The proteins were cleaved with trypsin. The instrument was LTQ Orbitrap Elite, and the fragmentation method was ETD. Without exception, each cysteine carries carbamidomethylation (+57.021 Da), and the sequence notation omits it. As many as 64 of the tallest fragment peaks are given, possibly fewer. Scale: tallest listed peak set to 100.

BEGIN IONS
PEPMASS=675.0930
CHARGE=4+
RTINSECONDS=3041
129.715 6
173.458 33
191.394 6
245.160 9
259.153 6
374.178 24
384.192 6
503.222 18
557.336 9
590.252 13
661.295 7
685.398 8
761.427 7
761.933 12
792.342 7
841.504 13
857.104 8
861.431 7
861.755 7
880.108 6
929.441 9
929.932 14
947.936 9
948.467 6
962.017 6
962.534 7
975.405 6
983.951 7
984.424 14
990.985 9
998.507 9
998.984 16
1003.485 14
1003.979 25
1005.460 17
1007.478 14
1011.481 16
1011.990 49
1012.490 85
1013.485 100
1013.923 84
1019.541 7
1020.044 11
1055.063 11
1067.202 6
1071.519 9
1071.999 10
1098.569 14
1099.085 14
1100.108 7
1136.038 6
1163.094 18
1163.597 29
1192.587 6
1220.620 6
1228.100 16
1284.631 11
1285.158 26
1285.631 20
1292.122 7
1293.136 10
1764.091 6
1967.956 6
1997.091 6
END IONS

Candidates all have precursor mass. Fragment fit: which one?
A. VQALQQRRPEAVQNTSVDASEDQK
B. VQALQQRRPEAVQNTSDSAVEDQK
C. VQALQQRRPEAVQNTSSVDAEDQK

Selected: A, VQALQQRRPEAVQNTSVDASEDQK. Matched c and z ions per candidate: 21 for A, 16 for B and 16 for C.

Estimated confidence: 99%
What each peak is: 259.15 [z2]; 374.18 [z3]; 503.22 [z4]; 590.25 [z5]; 661.30 [z6]; 929.44 [z17²⁺]; 1007.48 [z18²⁺]; 1071.52 [z19²⁺]; 861.43 [z23³⁺]; 245.16 [c2]; 557.34 [c5]; 685.40 [c6]; 841.50 [c7]; 761.43 [c13²⁺]; 962.02 [c17²⁺]; 1019.54 [c18²⁺]; 1055.06 [c19²⁺]; 1098.57 [c20²⁺]; 1163.09 [c21²⁺]; 1220.62 [c22²⁺]; 1284.63 [c23²⁺]; 761.93 [c13²⁺+i]; 1020.04 [c18²⁺+i]; 1163.60 [c21²⁺+i]